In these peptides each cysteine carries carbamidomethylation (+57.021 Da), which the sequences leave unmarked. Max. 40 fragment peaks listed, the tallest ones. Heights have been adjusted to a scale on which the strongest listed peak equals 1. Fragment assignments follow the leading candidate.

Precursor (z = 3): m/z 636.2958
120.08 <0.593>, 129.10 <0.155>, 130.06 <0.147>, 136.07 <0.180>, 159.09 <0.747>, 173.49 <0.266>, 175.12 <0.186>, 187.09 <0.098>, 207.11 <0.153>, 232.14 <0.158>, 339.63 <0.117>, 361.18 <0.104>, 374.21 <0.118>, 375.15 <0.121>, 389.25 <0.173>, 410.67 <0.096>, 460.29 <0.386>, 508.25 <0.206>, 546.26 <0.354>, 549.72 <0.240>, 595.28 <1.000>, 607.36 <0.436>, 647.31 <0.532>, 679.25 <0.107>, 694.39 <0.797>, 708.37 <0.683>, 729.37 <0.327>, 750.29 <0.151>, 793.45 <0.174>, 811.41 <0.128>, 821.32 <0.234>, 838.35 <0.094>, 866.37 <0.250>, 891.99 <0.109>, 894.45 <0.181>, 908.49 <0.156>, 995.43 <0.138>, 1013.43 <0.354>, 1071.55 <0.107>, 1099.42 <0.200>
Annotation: 120.08 -> immonium F, 159.09 -> immonium W, 175.12 -> y1, 232.14 -> y2, 361.18 -> y3, 508.25 -> y4, 595.28 -> y5, 708.37 -> y6, 866.37 -> b7, 894.45 -> y7, 1013.43 -> b8
Likeliest peptide: EQVHEDQFWLSFEGR (99%)
Chemical formula: C86H119N23O27
Error: +0.5 ppm
Cleavages seen: 8 of 14
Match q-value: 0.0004
From protein: Ubiquitin-like protein ISG15 (Isg15, Q64339)
Position in protein: 113-127
Organism: Mus musculus
Measured neutral mass: 1905.866 Da

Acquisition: The sample derives from Mus musculus. Protein digestion was performed with trypsin. Note that the data were acquired on Orbitrap Fusion Lumos with HCD fragmentation.